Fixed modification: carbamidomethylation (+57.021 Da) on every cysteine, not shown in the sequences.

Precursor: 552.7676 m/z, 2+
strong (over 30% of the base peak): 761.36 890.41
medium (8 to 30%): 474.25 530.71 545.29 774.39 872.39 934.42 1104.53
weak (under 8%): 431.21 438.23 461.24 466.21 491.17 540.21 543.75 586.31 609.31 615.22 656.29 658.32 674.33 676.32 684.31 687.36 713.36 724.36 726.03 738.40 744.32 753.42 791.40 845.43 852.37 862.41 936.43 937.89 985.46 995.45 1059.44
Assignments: 474.25: y4, 545.29: y5, 674.33: y6, 761.36: y7, 890.41: y8, 431.21: b4, 872.39: y8-H2O, 1104.53: p
Peptide: TLESEAPTEK
Match confidence: 0.99
Modified residues: none; Monoisotopic mass: 1103.5346 Da; Cleavages seen: 5 of 9; Source protein: Uncharacterized protein (PDIGIT_LOCUS10047, A0A9W4UL93); Protein positions: 826-835; Measured neutral mass: 1103.521 Da; Residues the ladder does not order: T1-L2, P7-K10

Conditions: Sample from Periconia digitata. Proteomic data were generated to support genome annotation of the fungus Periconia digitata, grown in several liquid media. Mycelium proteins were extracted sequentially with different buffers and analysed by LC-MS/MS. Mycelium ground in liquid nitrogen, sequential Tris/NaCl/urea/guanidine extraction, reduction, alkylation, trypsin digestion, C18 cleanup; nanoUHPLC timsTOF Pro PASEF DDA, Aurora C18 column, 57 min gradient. Conditions of this sample: strain: Y3 (CNCM I-4278); material: mycelium. enzyme=trypsin. Mass spectrometer used: timsTOF Pro.